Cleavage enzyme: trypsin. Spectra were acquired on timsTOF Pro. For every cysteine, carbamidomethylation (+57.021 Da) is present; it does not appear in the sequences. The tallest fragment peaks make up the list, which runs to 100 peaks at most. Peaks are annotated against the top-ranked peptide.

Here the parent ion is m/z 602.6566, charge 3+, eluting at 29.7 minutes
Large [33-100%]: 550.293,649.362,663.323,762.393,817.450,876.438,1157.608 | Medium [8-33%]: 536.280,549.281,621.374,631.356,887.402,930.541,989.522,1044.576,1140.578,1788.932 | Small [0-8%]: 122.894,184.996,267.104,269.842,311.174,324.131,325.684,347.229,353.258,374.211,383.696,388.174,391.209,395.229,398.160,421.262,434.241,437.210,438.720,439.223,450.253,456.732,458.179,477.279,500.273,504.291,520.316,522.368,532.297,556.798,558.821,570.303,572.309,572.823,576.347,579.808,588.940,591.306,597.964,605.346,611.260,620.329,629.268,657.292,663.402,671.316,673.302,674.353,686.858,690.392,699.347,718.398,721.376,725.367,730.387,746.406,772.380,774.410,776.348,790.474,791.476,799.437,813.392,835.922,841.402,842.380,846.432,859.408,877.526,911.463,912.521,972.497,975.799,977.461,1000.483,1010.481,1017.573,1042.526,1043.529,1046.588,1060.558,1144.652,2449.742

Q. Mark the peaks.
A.
* 649.362 = b6
* 876.438 = y8
* 663.323 = y6
* 817.450 = b8
* 1157.608 = y11
* 762.393 = y7
* 550.293 = b5
* 930.541 = b9
* 989.522 = y9
* 1140.578 = y11-NH3
* 631.356 = b6-H2O
* 1044.576 = b10
* 549.281 = y5
* 1060.558 = y10
* 859.408 = y8-NH3
* 799.437 = b8-H2O
* 1043.529 = y10-NH3
* 324.131 = b3
* 972.497 = y9-NH3
* 746.406 = b7
* 437.210 = b4
* 347.229 = y3
* 1042.526 = y10-H2O
* 686.858 = b13++
* 438.720 = y8++
* 570.303 = y11-H2O++
* 620.329 = y12-NH3++
* 912.521 = b9-H2O
* 730.387 = b14++
* 267.104 = b2
* 721.376 = b14-H2O++

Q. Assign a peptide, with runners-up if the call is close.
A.
  EHGLLVPAINVNDSVTK | firm, 98%